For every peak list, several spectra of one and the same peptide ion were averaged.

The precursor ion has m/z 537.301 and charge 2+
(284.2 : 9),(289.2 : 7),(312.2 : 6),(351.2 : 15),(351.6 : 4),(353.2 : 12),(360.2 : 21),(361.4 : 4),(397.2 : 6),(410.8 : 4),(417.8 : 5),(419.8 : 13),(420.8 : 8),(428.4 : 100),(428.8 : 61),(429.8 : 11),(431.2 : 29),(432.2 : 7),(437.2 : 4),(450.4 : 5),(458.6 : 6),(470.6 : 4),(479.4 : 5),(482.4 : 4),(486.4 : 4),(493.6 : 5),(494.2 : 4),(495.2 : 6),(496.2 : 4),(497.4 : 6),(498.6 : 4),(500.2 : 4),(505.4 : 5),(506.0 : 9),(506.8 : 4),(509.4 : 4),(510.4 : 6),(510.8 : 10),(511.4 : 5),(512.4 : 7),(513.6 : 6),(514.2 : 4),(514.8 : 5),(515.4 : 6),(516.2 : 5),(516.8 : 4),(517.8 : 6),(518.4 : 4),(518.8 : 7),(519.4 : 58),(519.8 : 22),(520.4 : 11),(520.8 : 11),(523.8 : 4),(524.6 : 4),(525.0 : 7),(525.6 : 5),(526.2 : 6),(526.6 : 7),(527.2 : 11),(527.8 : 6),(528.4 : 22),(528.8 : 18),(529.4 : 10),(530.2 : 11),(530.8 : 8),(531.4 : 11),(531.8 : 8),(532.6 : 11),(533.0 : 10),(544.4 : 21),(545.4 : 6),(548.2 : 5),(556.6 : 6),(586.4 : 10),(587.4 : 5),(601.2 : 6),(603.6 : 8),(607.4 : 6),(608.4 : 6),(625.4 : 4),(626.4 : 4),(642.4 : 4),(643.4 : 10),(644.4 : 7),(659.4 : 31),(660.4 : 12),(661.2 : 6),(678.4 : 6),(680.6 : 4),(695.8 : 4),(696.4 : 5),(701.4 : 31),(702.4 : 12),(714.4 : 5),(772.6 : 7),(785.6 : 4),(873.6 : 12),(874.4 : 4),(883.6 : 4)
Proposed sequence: LSTLDIAANR
Confidence: confident, 99%
PTMs: none
Chemical formula: C45H80N14O16
Calculated monoisotopic mass: 1072.5877 Da
Matched intensity: 33%
Bonds covered: 6 of 9
Protein match: Protein phosphatase 1 regulatory subunit 7 (ppp1r7, Q32PL1)
Protein positions: 261-270
Residues whose order the peaks leave open: L1-S2, T3-L4, N9-R10
Fragment annotation: y8-H2O++ 428.4 | y6 659.4 | y4 431.2 | precursor-H2O++ 528.4 | y3 360.2 | y5 544.4 | y8 873.6 | y6 M+1 660.4 | b5 530.2 | b6 643.4 | b3-H2O 284.2 | y4 M+1 432.2 | y2 289.2 | b4-H2O 397.2 | y5 M+1 545.4 | b7 714.4 | b7-H2O 696.4 | b8 785.6 | b6-H2O 625.4 | y3 M+1 361.4 | y8 M+1 874.4

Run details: Organism(s): Danio rerio. Fragmentation technique: CID. The fragment scans are low resolution (about ±0.5 m/z).